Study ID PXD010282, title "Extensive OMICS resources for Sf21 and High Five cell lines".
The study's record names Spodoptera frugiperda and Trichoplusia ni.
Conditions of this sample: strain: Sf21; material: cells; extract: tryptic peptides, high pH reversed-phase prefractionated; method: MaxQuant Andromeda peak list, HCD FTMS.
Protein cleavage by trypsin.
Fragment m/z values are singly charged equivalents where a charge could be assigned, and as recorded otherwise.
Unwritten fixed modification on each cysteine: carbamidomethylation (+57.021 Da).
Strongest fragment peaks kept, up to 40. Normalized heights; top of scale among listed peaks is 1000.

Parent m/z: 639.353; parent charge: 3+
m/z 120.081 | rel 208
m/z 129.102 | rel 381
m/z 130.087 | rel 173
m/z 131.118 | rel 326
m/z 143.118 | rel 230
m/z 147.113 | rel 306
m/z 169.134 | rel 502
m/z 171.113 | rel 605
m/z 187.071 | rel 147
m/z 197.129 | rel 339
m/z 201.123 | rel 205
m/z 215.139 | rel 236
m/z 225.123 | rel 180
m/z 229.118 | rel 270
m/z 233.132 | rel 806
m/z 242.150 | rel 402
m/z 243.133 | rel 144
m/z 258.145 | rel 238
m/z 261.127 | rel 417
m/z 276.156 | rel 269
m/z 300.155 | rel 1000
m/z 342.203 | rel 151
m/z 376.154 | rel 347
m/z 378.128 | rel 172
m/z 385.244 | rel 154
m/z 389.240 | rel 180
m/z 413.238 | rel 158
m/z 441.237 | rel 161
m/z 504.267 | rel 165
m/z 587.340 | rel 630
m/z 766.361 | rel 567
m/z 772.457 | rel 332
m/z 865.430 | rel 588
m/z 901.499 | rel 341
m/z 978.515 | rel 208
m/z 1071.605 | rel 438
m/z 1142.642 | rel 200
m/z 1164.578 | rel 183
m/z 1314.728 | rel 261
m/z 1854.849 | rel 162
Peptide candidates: {"M[Oxidation]LDLLTAAGLEGKPTLEK": "99%"}
Mods: oxidation on M1
Elemental formula: C84H146N20O28S
Bonds covered: 11 of 17
Order not shown by the fragments: M1-L2, T6-A7, G9-L10, G12-K13, P14-T15
Fragment annotation:
m/z 120.081 | rel 208 | id ?
m/z 129.102 | rel 381 | id y1-H2O
m/z 130.087 | rel 173 | id y1-NH3
m/z 131.118 | rel 326 | id ?
m/z 143.118 | rel 230 | id ?
m/z 147.113 | rel 306 | id y1
m/z 169.134 | rel 502 | id ?
m/z 171.113 | rel 605 | id ?
m/z 187.071 | rel 147 | id ?
m/z 197.129 | rel 339 | id b2-CH4SO
m/z 201.123 | rel 205 | id ?
m/z 215.139 | rel 236 | id ?
m/z 225.123 | rel 180 | id ?
m/z 229.118 | rel 270 | id ?
m/z 233.132 | rel 806 | id a2
m/z 242.150 | rel 402 | id int(AGL)
m/z 243.133 | rel 144 | id ?
m/z 258.145 | rel 238 | id y2-H2O
m/z 261.127 | rel 417 | id b2
m/z 276.156 | rel 269 | id y2
m/z 300.155 | rel 1000 | id int(GLE)
m/z 342.203 | rel 151 | id int(LDL)
m/z 376.154 | rel 347 | id b3
m/z 378.128 | rel 172 | id ?
m/z 385.244 | rel 154 | id ?
m/z 389.240 | rel 180 | id y3
m/z 413.238 | rel 158 | id ?
m/z 441.237 | rel 161 | id int(PTLE)
m/z 504.267 | rel 165 | id ?
m/z 587.340 | rel 630 | id y5
m/z 766.361 | rel 567 | id ?
m/z 772.457 | rel 332 | id y7
m/z 865.430 | rel 588 | id ?
m/z 901.499 | rel 341 | id y8
m/z 978.515 | rel 208 | id ?
m/z 1071.605 | rel 438 | id y10
m/z 1142.642 | rel 200 | id y11
m/z 1164.578 | rel 183 | id ?
m/z 1314.728 | rel 261 | id y13
m/z 1854.849 | rel 162 | id ?